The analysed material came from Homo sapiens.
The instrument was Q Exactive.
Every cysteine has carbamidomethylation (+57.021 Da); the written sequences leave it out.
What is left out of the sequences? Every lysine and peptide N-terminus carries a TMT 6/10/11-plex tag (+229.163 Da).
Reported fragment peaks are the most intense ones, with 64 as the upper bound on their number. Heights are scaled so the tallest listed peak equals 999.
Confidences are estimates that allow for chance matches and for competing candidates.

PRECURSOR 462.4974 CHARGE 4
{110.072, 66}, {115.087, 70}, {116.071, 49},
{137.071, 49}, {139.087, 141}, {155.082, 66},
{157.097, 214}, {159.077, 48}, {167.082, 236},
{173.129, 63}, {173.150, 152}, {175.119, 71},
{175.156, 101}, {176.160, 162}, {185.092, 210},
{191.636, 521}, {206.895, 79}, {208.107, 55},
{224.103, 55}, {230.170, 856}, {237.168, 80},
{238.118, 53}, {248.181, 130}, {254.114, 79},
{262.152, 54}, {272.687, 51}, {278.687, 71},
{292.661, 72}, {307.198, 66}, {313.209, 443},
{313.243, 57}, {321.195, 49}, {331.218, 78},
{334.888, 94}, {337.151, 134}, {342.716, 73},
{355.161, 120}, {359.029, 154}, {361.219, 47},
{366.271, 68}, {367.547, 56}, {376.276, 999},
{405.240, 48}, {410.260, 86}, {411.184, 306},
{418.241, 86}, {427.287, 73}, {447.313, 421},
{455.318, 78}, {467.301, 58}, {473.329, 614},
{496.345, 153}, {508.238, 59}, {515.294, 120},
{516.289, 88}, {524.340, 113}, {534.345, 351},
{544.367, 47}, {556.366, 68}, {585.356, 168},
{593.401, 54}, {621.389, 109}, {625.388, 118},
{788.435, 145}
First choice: T[Phospho]PQTSTLSTSSAK
Certainty: 0.80
Assigned peaks:
376.276 y1
447.313 y2
534.345 y3
411.184 b1
508.238 b2
410.260 b2-H3PO4
230.170 whole tag